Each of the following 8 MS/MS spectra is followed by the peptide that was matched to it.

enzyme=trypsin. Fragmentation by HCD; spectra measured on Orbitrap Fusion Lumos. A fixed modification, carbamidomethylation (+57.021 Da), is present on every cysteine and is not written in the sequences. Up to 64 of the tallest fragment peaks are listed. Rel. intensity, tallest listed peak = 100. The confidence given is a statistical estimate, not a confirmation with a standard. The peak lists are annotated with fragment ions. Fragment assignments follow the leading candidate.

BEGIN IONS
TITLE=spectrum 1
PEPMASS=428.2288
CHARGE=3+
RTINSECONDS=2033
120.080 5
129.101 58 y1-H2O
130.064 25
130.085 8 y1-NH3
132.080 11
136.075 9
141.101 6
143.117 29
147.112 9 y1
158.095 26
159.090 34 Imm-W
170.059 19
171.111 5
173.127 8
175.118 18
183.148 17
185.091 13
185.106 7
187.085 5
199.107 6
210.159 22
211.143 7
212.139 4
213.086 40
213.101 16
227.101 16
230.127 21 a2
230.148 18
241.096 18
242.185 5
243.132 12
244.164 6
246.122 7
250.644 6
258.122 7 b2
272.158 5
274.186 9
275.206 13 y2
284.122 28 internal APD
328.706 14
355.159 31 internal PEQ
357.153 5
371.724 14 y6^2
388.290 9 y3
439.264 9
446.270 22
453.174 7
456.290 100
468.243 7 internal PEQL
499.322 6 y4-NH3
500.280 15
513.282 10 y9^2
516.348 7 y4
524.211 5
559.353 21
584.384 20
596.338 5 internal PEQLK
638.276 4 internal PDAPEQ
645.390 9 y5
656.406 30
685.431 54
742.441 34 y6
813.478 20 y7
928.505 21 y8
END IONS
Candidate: WAPDAPEQLKK (confidence 99%)
Error: -5.6 ppm; Share of listed intensity explained: 34%; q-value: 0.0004

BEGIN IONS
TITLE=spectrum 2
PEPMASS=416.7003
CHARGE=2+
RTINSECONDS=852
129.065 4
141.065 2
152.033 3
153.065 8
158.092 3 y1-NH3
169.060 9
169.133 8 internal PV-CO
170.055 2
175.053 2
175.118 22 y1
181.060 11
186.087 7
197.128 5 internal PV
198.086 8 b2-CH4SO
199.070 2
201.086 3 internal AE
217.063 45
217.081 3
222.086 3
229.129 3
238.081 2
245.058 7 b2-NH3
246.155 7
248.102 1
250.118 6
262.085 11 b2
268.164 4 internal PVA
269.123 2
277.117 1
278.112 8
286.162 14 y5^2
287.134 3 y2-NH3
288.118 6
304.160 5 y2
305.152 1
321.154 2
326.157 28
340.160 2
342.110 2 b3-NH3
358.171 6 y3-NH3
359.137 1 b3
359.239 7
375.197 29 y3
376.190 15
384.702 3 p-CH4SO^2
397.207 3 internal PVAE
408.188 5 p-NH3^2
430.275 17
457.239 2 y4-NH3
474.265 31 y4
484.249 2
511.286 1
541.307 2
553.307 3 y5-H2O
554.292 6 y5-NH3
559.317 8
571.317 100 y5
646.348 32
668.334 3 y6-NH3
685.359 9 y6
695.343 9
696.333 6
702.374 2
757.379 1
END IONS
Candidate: M(+15.99)NPVAER (confidence 99%)
Error: -5.8 ppm; Share of listed intensity explained: 52%; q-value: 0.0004

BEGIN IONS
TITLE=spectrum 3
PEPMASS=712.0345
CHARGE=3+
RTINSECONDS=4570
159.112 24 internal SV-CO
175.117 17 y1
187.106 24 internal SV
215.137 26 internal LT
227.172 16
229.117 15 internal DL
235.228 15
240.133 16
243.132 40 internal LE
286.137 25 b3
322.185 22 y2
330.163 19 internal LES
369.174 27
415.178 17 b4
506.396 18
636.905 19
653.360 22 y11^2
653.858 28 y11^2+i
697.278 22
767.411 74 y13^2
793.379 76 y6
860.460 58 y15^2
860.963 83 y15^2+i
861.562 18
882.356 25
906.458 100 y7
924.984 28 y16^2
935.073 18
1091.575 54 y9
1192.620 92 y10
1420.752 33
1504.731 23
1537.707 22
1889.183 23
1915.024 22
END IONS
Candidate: GDLESVLDLTGKLNEVEFR (confidence 99%)
Error: -6.4 ppm; Share of listed intensity explained: 73%; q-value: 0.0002

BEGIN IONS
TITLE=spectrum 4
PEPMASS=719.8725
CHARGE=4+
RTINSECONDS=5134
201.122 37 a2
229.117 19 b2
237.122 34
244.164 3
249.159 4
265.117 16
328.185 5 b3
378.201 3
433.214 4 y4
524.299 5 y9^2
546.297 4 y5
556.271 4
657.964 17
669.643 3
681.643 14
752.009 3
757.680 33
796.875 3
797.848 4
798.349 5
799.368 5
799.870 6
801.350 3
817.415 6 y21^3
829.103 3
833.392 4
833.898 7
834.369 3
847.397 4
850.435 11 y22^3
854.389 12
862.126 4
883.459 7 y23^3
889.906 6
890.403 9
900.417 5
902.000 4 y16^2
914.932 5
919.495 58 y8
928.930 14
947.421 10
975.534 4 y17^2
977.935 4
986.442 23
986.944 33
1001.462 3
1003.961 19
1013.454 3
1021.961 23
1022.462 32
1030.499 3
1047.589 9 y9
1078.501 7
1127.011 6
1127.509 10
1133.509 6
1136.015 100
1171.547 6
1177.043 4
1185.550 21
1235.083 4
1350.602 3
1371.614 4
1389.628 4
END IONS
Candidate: DLVVDM(+15.99)THFIESLEAIKPYIIGNSR (confidence 90%)
Error: -6.3 ppm; Share of listed intensity explained: 23%; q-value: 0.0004

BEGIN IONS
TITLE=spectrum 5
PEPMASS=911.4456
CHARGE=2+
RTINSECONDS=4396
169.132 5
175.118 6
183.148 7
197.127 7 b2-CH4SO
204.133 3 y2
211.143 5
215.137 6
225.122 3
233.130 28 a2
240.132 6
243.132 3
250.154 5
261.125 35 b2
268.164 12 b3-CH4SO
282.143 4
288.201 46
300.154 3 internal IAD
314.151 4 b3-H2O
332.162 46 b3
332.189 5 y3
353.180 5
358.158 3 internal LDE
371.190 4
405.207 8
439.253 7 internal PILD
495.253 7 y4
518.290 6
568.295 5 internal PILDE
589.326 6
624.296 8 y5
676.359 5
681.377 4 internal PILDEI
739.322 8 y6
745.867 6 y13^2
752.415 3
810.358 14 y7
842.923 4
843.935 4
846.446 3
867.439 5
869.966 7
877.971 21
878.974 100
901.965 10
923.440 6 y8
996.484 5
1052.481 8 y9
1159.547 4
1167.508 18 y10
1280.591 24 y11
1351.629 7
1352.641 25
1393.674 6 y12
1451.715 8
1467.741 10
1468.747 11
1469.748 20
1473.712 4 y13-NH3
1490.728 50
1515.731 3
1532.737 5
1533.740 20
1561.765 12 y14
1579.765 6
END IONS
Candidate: M(+15.99)IAPILDEIADEYQGK (confidence 99%)
Error: -5.5 ppm; Share of listed intensity explained: 38%; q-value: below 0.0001

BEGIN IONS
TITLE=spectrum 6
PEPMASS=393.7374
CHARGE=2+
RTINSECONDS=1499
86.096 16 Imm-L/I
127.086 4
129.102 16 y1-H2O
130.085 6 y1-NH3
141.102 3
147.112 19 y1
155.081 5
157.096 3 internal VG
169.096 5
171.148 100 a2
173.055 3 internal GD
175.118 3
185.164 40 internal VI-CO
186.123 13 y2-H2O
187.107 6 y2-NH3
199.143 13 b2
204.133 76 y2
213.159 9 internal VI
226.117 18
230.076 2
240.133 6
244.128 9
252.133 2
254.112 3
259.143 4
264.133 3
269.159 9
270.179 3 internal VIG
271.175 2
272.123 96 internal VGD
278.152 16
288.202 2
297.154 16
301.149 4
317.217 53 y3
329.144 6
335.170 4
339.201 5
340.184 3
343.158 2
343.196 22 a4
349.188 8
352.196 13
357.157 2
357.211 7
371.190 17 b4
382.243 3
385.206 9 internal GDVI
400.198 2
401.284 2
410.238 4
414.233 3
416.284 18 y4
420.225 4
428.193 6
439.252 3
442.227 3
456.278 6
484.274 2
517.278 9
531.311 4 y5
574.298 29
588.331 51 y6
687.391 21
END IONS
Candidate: VVGDVIGK (confidence 99%)
Error: -5.7 ppm; Share of listed intensity explained: 69%; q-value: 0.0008

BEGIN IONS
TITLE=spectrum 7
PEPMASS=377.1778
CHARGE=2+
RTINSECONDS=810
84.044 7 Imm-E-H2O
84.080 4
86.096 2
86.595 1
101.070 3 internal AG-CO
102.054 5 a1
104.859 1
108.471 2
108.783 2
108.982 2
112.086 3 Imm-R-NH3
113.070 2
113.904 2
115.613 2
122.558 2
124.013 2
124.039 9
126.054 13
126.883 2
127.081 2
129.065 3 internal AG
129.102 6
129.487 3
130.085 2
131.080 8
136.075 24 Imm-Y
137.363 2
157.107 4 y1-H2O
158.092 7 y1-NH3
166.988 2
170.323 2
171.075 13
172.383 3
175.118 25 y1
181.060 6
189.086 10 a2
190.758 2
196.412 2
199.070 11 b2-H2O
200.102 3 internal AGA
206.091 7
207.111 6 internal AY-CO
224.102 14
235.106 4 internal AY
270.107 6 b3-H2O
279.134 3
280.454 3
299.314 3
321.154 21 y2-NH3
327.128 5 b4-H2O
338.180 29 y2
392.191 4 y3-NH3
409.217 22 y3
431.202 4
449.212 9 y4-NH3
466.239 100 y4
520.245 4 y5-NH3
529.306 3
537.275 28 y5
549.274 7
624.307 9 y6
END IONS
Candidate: ESAGAYR (confidence 99%)
Error: -5.7 ppm; Share of listed intensity explained: 71%; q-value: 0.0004

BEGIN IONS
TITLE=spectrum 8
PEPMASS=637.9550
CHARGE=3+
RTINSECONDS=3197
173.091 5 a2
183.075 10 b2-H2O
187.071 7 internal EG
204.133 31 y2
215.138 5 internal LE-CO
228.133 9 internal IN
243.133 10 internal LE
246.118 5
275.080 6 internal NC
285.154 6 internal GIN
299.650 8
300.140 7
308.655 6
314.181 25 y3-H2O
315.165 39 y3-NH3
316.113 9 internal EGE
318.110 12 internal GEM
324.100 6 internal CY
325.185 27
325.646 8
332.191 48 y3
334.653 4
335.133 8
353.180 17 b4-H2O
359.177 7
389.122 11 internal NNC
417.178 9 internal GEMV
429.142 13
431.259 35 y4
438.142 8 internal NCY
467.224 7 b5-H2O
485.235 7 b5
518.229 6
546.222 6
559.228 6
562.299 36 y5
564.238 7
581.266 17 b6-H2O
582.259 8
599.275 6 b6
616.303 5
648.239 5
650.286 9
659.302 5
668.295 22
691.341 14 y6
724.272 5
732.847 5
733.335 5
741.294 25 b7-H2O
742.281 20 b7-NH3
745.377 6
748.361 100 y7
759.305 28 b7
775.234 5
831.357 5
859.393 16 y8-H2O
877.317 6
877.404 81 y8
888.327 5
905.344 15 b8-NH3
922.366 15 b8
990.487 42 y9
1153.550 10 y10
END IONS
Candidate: EAGINNCYLEGEMVQGK (confidence 99%)
Error: -3.7 ppm; Share of listed intensity explained: 78%; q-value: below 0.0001